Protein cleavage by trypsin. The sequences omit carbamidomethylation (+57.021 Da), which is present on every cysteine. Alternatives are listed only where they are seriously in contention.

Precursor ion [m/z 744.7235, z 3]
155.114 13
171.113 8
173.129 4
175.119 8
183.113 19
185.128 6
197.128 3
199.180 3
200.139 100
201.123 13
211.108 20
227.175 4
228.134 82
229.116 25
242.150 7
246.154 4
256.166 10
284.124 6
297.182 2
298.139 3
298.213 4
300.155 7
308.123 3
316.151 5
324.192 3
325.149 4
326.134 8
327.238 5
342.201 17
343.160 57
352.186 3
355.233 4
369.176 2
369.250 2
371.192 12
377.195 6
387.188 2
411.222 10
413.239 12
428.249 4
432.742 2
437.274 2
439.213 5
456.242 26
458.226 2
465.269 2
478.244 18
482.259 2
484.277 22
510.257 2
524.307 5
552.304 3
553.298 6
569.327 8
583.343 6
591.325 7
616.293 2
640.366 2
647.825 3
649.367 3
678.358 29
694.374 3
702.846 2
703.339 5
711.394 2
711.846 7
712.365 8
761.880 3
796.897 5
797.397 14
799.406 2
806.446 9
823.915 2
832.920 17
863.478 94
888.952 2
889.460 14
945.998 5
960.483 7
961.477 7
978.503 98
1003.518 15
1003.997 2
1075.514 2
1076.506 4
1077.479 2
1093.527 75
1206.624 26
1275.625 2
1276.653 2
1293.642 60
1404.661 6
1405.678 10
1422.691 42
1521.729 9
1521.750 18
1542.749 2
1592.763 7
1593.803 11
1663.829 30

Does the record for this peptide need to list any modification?
Yes (deamidation on N13).

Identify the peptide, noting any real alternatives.
NLDLLAAVESLDN[+0.9840]GKSITMAR
Match probability: 99%

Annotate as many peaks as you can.
int(AV) = 171.113; int(SL-CO) = 173.129; y1 = 175.119; int(SL-H2O) = 183.113; int(LA) = 185.128; int(LL-CO) = 199.180; a2 = 200.139; int(SL) = 201.123; b2-NH3 = 211.108; int(LL) = 227.175; b2 = 228.134; int(LD) = 229.116; int(AAV) = 242.150; y2 = 246.154; int(LAA) = 256.166; int(VES-H2O) = 298.139; int(LLA) = 298.213; int(AVE) = 300.155; int(VES) = 316.151; b3-H2O = 325.149; b3-NH3 = 326.134; int(LDL) = 342.201; b3 = 343.160; int(LAAV) = 355.233; int(LLAA) = 369.250; int(AAVE) = 371.192; y3 = 377.195; int(AVES) = 387.188; int(DLLA) = 413.239; a4 = 428.249; b4-NH3 = 439.213; b4 = 456.242; y4 = 478.244; b5-NH3 = 552.304; b5 = 569.327; y5 = 591.325; b6 = 640.366; y6 = 678.358; b7-NH3 = 694.374; y13-H2O(2+) = 702.846; y13-NH3(2+) = 703.339; b7 = 711.394; y13(2+) = 711.846; y15(2+) = 796.897; y7 = 806.446; y16-NH3(2+) = 823.915; y8 = 863.478; y17(2+) = 888.952; y9-H2O = 960.483; y9-NH3 = 961.477; y9 = 978.503; y10-H2O = 1075.514; y10-NH3 = 1076.506; y10 = 1093.527; y11 = 1206.624; y12-H2O = 1275.625; y12 = 1293.642; y13-H2O = 1404.661; y13-NH3 = 1405.678; y13 = 1422.691; y14 = 1521.750; y16 = 1663.829

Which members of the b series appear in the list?
b2, b3, b4, b5, b6 and b7.

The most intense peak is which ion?
The peak at m/z 200.139 is assigned to a2, which represents the first 2 residues (NL), charge 1+, minus CO.

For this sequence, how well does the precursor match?
The calculated m/z is 744.7229, so the error is +0.9 ppm.